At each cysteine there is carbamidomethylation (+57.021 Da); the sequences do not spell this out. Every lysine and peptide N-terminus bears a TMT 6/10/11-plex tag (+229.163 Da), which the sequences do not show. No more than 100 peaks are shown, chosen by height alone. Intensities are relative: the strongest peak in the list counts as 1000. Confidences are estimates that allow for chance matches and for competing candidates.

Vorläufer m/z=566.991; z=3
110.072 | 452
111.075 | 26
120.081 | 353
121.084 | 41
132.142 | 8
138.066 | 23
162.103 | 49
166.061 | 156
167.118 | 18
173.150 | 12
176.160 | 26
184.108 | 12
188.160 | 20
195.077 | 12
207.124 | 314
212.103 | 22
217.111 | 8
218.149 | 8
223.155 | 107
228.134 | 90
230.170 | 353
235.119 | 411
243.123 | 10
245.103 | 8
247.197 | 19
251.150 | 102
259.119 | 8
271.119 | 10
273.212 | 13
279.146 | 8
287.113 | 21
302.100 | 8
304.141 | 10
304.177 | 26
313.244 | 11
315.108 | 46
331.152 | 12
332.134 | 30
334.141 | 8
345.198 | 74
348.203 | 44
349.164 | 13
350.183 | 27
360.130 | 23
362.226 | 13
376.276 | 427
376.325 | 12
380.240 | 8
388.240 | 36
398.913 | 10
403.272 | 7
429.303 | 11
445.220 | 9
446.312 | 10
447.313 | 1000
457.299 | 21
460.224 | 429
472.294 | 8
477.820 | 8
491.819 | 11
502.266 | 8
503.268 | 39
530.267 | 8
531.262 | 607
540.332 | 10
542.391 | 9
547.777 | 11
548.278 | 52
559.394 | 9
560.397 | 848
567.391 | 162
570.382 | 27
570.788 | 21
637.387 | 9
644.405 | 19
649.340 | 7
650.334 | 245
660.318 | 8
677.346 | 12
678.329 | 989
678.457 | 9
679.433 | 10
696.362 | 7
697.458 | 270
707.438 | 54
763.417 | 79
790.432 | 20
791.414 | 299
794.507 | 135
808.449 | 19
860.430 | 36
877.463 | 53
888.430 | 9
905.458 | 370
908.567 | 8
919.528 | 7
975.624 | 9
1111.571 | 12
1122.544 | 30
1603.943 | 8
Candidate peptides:
- DDAFINPHLAK 99%
Molecular formula: C72[13C]8H125N17[15N]2O21; Monoisotopic mass: 1697.9507 Da; Matched intensity: 86%; Backbone bonds with an ion: 10 of 10; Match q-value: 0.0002; From protein: Atypical kinase COQ8A, mitochondrial (COQ8A, Q8NI60); Measured neutral mass: 1697.951 Da
Peak labels: y_2 447.313; b_4 678.329; y_3 560.397; b_3 531.262; imm. H 110.072; b_2 460.224; y_1 376.276; int PH 235.119; b_6 905.458; imm. F 120.081; cleaved tag 230.170; int PH-28 207.124; b_5 791.414; y_4 697.458; a_4 650.334; y_5 794.507; int HL-28 223.155; int HL 251.150; int IN 228.134; a_5 763.417; b_1 345.198; a_6 877.463; int PHL 348.203; imm. F isotope 121.084; a_3 503.268; b_8-17 1122.544; imm. H isotope 111.075; int NP 212.103; int NPH 349.164; int NP-28 184.108; y_2-18 429.303; b_6-17 888.430; b_4-18 660.318; int DAF 334.141

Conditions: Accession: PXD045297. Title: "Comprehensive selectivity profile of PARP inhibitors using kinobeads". The biological material was derived from Homo sapiens. Experimental condition: material: lysate mix of HEK293, K-562, HepG2 cells and placenta; method: kinobeads pull-down, TMT labelled. Enzyme: trypsin.